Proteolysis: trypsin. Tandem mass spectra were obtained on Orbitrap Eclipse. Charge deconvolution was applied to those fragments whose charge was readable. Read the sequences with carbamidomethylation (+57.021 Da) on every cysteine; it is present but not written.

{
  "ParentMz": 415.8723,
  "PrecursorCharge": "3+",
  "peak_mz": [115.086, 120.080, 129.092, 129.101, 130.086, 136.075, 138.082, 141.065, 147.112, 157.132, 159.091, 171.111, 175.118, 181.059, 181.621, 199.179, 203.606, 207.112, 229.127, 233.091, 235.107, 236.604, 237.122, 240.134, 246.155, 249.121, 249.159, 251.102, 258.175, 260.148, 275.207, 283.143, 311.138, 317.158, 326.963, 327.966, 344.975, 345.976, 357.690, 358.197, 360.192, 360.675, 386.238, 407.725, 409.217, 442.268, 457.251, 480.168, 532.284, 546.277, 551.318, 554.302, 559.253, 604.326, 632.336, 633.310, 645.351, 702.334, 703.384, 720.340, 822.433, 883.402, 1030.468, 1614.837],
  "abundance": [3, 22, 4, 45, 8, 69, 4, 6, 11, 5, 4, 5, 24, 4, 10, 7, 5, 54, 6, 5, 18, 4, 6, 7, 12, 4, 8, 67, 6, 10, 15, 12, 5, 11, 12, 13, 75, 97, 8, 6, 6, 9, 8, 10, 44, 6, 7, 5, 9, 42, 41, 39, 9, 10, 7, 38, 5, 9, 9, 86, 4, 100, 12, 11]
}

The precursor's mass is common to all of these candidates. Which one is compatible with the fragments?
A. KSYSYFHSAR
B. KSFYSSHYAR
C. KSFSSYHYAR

B
The matched b and y ions number 4 for A, 11 for B and 7 for C.

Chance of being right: 99%
Peak assignments: 175.118 [y1]; 246.155 [y2]; 409.217 [y3]; 546.277 [y4]; 633.310 [y5]; 317.158 [y5(2+)]; 720.340 [y6]; 360.675 [y6(2+)]; 883.402 [y7]; 1030.468 [y8]; 559.253 [y9(2+)]; 229.127 [y2-NH3]; 702.334 [y6-H2O]; 207.112 [internal-SF-CO]; 233.091 [internal-YS-H2O]; 235.107 [internal-SF]; 251.102 [internal-YS]; 283.143 [internal-FY-CO]; 311.138 [internal-FY]; 120.080 [imm F]; 136.075 [imm Y]